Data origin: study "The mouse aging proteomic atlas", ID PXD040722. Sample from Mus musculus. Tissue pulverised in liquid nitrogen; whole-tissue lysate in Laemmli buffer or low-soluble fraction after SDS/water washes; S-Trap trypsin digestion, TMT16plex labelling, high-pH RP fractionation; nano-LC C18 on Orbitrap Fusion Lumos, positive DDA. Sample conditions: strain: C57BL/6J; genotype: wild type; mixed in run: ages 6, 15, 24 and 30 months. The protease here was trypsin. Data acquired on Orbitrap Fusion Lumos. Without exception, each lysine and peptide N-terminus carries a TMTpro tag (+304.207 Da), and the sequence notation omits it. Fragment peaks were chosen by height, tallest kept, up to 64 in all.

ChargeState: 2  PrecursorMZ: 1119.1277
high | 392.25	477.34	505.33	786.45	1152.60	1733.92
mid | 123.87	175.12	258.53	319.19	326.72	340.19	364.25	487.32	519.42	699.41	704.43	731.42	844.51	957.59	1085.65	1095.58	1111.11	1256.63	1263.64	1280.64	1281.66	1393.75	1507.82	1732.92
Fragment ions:
- 175.12: y1 +R
- 699.41: y7
- 786.45: y8 +S
- 1095.58: y11 +PPD
- 1152.60: y12 +G
- 1393.75: y14 +LQ
- 1732.92: y17 +PEL
- 392.25: b1 +S
- 505.33: b2 +I
- 731.42: b4 +PE
- 844.51: b5 +L
- 957.59: b6 +L
- 1085.65: b7 +Q
- 1263.64: y13-NH3
- 487.32: b2-H2O
- 364.25: a1
- 477.34: a2
- 340.19: IPE internal
Call: SIPELLQGPPDSPSLGVAR
Match confidence: confident, 99%
Other possibilities: none
Chemical formula: C93[13C]7H166N24[15N]2O31
Theoretical neutral mass: 2236.2388 Da
Explained intensity: 74%
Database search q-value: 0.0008
Protein: Obscurin (Obscn, A2AAJ9)
Neutral mass: 2236.241 Da
Order not fixed by the main ion series: P3-E4, P9-D11, P13-A18